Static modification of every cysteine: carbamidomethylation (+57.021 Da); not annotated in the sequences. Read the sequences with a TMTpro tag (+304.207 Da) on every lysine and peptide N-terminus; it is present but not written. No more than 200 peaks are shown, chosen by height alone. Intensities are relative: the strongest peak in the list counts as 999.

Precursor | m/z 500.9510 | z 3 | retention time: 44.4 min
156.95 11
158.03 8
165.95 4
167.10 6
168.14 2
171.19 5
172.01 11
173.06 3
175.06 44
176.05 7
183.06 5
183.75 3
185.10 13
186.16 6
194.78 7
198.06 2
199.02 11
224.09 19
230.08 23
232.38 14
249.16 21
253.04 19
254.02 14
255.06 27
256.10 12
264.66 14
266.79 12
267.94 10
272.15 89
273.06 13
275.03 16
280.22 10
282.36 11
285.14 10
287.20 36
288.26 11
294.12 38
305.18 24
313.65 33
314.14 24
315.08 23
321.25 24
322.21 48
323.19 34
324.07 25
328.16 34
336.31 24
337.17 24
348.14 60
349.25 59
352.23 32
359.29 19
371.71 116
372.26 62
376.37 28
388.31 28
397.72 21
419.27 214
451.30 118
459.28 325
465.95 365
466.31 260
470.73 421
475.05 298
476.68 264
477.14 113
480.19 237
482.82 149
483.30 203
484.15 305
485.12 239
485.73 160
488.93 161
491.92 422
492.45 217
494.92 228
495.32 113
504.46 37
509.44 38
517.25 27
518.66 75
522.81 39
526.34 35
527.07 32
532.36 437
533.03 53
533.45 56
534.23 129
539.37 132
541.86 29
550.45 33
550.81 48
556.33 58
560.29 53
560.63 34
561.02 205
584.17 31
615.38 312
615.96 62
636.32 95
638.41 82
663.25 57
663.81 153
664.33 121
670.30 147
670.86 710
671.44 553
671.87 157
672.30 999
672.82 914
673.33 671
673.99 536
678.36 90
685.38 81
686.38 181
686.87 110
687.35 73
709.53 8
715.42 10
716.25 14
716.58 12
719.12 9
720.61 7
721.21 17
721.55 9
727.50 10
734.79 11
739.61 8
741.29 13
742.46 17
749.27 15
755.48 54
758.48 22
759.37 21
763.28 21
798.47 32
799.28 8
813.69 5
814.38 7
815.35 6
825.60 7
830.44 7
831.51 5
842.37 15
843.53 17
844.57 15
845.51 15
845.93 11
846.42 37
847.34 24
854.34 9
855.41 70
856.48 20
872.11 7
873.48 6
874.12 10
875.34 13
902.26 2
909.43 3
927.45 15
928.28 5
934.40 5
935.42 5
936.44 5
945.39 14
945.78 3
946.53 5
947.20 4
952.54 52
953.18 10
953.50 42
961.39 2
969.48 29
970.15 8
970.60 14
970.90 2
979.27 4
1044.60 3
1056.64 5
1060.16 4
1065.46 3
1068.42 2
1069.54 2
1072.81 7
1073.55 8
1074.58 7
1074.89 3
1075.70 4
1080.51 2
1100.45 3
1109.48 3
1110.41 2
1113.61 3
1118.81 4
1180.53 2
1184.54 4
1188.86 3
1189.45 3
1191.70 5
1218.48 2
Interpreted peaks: 175.06 y1, 272.15 y2, 556.33 y4, 969.48 y8, 485.73 y8++, 541.86 y9++, 419.27 b1, 532.36 b2, 686.38 b4, 846.42 b5, 615.38 b8++, 663.81 b9++, 539.37 y4-NH3, 638.41 y5-NH3, 494.92 p-H2O+++, 847.34 b5 iso1
Candidate sequences:
* NIPGCVQRPR (very high)
Modifications: only the fixed ones
Molecular formula: C57[13C]7H110N20[15N]2O17S
Bond coverage: 7 of 9
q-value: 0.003
Source protein: Coenzyme F420-dependent N5,N10-methylene tetrahydromethanopterin reductase-related flavin-dependent oxidoreductase (KY5_3997, A0A291QC36)
Observed mass: 1499.831 Da
Order not fixed by the main ion series: P3-G4, Q7-R8

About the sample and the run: Sample organism: Streptomyces formicae. Protease for the digest: trypsin. Instrument: Orbitrap Eclipse; fragmentation: CID. Expect fragment mass errors of up to 0.5 m/z.